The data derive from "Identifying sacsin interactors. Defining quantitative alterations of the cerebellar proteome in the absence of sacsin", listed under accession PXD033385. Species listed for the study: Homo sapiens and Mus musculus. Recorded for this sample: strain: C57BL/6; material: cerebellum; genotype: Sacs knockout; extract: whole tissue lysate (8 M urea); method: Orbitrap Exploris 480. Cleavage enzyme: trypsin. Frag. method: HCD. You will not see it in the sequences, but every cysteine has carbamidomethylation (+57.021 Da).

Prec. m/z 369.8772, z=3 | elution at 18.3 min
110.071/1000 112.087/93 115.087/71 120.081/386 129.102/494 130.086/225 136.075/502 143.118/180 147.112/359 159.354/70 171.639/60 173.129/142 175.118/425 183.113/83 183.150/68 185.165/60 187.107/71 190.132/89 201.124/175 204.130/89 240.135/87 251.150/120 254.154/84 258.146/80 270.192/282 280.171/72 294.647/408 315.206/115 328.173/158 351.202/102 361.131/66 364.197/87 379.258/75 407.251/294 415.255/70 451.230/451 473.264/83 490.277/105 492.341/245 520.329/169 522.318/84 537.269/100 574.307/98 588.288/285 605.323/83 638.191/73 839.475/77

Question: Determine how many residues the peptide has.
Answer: The peptide has 8 residues.

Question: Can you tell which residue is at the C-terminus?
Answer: Arginine, R.

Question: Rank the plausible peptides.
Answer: RLHLHFER
Estimated confidence: probable

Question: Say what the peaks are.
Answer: H immonium at 110.071, R-NH3 immonium at 112.087, F immonium at 120.081, y_1 at 175.118, b_3 2+ at 204.130, internal-LH at 251.150, b_2 at 270.192, y_4 2+ at 294.647, precursor-NH3 3+ at 364.197, a_3 at 379.258, b_3 at 407.251, y_3 at 451.230, a_4 at 492.341, b_4 at 520.329, y_4 at 588.288

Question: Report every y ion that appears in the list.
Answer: y1, y3 and y4.